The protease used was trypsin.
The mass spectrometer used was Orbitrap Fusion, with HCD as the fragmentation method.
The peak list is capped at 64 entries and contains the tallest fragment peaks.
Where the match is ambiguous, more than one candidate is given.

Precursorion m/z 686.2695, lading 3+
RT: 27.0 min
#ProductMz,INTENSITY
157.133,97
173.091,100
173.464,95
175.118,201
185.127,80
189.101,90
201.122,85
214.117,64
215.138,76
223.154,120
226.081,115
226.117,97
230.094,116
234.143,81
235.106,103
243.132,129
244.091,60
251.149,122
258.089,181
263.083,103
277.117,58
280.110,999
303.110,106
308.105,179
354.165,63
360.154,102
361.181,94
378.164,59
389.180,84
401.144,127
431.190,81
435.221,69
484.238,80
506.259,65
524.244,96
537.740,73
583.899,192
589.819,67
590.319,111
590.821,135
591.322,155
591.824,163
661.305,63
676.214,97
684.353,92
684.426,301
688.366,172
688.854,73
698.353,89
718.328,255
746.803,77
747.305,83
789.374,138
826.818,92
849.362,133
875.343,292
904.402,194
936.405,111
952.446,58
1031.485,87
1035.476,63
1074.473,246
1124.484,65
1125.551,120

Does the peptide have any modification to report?
Yes, report carbamidomethylation on C1, carbamidomethylation on C4 and carbamidomethylation on C9.

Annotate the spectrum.
y1 (175.118), a2 (280.110), b2 (308.105), y3 (361.181), y4 (524.244), y9++ (537.740), y16+++ (583.899), y5 (661.305), y6 (718.328), y14++ (746.803), y14++ M+1 (747.305), y15++ (826.818), y7 (849.362), y16++ (875.343), y9 (1074.473)

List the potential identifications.
C(+57.02)FPC(+57.02)GSGGC(+57.02)PQMGHYADR
Estimated confidence: confident